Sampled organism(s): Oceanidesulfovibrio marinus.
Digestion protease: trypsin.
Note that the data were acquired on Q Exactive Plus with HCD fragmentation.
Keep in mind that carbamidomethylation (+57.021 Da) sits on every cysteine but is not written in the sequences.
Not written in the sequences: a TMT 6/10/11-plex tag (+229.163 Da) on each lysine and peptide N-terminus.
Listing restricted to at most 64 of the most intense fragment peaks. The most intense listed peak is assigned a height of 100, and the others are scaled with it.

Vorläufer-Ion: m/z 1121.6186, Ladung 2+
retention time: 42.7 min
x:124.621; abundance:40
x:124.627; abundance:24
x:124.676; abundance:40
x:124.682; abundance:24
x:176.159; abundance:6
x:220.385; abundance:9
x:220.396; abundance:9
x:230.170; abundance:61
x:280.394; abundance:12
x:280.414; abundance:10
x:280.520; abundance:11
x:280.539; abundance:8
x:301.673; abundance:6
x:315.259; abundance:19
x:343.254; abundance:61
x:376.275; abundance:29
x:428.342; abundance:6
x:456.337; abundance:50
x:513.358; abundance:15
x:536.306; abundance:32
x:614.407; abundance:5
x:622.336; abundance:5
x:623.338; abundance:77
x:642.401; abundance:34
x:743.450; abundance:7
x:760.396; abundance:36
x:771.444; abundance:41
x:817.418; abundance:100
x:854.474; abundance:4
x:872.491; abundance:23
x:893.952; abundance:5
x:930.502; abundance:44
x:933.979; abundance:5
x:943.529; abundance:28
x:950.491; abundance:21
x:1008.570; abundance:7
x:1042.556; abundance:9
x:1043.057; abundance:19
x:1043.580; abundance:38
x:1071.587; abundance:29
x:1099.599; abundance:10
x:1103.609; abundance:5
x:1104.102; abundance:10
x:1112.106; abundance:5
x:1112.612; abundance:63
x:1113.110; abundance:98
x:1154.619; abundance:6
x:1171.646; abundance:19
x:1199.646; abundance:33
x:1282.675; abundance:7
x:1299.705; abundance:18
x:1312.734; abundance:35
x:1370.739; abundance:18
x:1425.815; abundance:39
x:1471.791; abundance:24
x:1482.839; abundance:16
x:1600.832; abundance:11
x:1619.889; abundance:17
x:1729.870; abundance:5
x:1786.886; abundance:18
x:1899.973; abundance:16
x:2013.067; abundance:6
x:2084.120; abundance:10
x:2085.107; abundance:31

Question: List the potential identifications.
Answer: LLGEETAQQLLGHSCK 99%

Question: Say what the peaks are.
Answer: 230.170 [tag ion], 315.259 [a1], 343.254 [b1], 376.275 [y1], 428.342 [a2], 456.337 [b2], 513.358 [b3], 536.306 [y2], 614.407 [a4], 623.338 [y3], 642.401 [b4], 743.450 [a5], 760.396 [y4], 771.444 [b5], 817.418 [y5], 854.474 [b6-H2O], 872.491 [b6], 893.952 [y14 2+], 930.502 [y6], 933.979 [b15 2+], 943.529 [b7], 950.491 [y15 2+], 1043.580 [y7], 1071.587 [b8], 1112.612 [p-H2O 2+], 1113.110 [p-NH3 2+], 1154.619 [y8-NH3], 1171.646 [y8], 1199.646 [b9], 1282.675 [y9-NH3], 1299.705 [y9], 1312.734 [b10], 1370.739 [y10], 1425.815 [b11], 1471.791 [y11], 1482.839 [b12], 1600.832 [y12], 1619.889 [b13], 1729.870 [y13], 1786.886 [y14], 1899.973 [y15]

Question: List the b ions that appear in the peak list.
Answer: b1, b2, b3, b4, b5, b6, b7, b8, b9, b10, b11, b12, b13 and b15.